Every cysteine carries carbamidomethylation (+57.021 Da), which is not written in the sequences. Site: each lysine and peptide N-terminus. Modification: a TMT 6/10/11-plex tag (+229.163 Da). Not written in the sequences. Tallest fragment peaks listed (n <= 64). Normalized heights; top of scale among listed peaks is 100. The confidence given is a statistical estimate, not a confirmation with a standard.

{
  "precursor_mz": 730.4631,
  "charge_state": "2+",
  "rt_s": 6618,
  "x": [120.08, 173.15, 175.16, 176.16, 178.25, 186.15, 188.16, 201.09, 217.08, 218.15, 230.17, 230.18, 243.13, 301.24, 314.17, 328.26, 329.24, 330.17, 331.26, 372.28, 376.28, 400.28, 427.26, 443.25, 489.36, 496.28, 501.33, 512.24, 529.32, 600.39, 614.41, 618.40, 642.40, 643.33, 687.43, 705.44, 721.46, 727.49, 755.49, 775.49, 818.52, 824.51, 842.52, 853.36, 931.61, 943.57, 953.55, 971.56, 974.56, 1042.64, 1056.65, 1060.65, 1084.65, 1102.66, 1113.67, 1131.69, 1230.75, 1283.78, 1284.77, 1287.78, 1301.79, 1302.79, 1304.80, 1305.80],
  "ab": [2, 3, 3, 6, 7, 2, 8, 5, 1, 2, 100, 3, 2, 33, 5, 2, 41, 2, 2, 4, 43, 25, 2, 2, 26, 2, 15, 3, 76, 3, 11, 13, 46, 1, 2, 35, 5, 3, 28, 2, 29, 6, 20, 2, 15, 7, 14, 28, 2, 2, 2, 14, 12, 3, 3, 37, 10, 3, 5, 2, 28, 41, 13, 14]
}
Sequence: VAEILSEIK
Confidence in the match: 99%
Other candidates: none in contention
Molecular formula: C61[13C]8H120N12[15N]2O19; Calculated monoisotopic mass: 1458.9063 Da; Precursor error: +3.6 ppm; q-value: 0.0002; From protein: Histidinol dehydrogenase (hisD, B8FP19); Protein's organism: Desulfitobacterium hafniense; Observed mass: 1458.912 Da
Peaks accounted for: y1 376.28 | y2 489.36 | y3 618.40 | y4 705.44 | y5 818.52 | y6 931.61 | y7 1060.65 | y8 1131.69 | b1 329.24 | b2 400.28 | b3 529.32 | b4 642.40 | b5 755.49 | b6 842.52 | b7 971.56 | b8 1084.65 | y3-H2O 600.39 | y4-H2O 687.43 | y7-H2O 1042.64 | y8-H2O 1113.67 | b6-H2O 824.51 | b7-H2O 953.55 | a1 301.24 | a2 372.28 | a3 501.33 | a4 614.41 | a5 727.49 | a7 943.57 | a8 1056.65 | precursor-H2O²⁺ 721.46 | internal-AE 201.09 | internal-SE 217.08 | internal-EI 243.13 | internal-AEI 314.17 | internal-LSE 330.17 | internal-AEIL 427.26 | internal-EILS 443.25 | intact tag 230.17

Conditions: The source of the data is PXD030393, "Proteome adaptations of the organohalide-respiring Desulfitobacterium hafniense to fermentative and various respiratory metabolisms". Organism of origin: Desulfitobacterium hafniense DCB-2. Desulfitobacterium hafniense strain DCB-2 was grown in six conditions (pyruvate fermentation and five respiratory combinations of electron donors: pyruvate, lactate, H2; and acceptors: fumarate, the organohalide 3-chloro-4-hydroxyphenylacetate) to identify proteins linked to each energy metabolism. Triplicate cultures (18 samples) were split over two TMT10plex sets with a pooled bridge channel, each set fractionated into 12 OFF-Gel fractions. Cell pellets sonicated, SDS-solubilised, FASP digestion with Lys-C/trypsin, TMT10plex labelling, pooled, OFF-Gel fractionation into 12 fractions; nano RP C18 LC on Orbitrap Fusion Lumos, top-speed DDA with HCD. Conditions of this sample: strain: DCB-2; material: cells; extract: OFF-Gel peptide fraction; fraction: 02. The proteins were cleaved with trypsin. MS2 spectra: HCD, acquired on Orbitrap Fusion Lumos.